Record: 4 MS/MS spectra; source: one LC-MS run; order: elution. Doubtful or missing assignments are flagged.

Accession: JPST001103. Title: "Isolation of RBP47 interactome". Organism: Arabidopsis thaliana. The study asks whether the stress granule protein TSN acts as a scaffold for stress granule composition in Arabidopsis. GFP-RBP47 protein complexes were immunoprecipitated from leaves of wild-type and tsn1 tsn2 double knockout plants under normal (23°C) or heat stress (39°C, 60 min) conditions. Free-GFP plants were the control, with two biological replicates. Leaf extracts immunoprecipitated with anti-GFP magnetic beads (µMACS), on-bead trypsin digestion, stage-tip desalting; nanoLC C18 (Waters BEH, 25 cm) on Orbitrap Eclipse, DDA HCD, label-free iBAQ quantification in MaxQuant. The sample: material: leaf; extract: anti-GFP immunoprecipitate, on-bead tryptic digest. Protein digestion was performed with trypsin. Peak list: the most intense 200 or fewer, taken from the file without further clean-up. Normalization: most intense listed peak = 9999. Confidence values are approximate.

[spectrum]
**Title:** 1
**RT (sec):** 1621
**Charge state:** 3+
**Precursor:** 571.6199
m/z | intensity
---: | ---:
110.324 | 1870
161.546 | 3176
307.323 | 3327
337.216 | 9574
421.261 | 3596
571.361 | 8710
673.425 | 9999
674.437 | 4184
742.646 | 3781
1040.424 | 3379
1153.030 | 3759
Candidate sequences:
* KHDDSSDSPAPVTTKK - tentative
Observed mass: 1711.838 Da
Fragment annotation: y6^2 = 337.216, y8^2 = 421.261, y6 = 673.425, b10 = 1040.424

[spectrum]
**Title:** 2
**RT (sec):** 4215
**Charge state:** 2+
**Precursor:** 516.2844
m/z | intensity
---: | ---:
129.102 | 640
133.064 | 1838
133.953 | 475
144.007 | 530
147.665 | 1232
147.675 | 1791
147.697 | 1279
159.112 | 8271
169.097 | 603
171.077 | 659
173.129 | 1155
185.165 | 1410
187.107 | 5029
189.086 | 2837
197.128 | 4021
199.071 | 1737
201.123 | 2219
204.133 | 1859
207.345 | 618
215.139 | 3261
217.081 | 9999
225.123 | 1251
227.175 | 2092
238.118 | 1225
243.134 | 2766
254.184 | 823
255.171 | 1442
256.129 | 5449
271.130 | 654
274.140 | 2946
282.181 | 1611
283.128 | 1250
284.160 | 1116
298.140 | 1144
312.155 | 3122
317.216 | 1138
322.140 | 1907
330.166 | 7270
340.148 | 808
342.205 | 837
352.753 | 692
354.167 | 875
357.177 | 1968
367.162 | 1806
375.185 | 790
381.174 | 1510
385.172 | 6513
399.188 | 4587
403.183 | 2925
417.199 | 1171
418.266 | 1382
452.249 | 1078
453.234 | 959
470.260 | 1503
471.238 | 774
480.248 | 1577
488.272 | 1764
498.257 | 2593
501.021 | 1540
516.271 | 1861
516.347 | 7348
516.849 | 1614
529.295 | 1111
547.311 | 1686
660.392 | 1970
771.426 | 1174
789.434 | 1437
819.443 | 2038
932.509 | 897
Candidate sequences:
* ELELETLGK - confident
PTMs: none; Calculated monoisotopic mass: 1030.5546 Da; Observed mass: 1030.554 Da
Fragment annotation: y1-18 = 129.102, y2-17 = 187.107, y4-17^2 = 201.123, y2 = 204.133, a2 = 215.139, b2-18 = 225.123, b2 = 243.134, y3 = 317.216, b3-18 = 354.167, y4 = 418.266, y5-18 = 529.295, y5 = 547.311, y6 = 660.392, y7-18 = 771.426, y7 = 789.434

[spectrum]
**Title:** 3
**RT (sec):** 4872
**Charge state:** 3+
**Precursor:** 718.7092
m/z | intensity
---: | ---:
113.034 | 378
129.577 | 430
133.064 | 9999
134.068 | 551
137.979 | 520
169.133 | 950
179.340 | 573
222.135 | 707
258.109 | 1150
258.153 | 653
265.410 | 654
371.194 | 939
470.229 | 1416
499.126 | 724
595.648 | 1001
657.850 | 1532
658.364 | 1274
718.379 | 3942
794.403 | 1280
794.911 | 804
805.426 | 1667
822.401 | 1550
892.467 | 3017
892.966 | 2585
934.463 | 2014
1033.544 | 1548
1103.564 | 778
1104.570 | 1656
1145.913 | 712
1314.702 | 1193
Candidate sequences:
* QELPVSGEPLAVESPMTNKK - fairly confident
PTMs: none; Calculated monoisotopic mass: 2153.1038 Da; Observed mass: 2153.106 Da
Fragment annotation: b2 = 258.109, b3 = 371.194, y12^2 = 657.850, y15^2 = 794.403, y15^2+i = 794.911, y7 = 805.426, b8-18 = 822.401, y17^2 = 892.467, y17^2+i = 892.966, y8 = 934.463, y9 = 1033.544, b11-18 = 1103.564, y10 = 1104.570, y12 = 1314.702

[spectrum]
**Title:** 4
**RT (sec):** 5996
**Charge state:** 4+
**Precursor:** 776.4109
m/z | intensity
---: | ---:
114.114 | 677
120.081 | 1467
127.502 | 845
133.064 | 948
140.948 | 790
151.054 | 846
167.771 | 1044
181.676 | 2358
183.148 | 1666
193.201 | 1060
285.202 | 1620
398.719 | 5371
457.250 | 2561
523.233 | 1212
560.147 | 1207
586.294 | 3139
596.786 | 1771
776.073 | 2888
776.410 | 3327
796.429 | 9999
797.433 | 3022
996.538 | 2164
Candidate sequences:
* VAASASSSQLPLPQNPKPSADFLPLEGGPAR - tentative
Observed mass: 3101.614 Da
Fragment annotation: imm. F = 120.081, y8^2 = 398.719, y5 = 457.250, y6 = 586.294, p^4 = 776.410, y8 = 796.429, y8+i = 797.433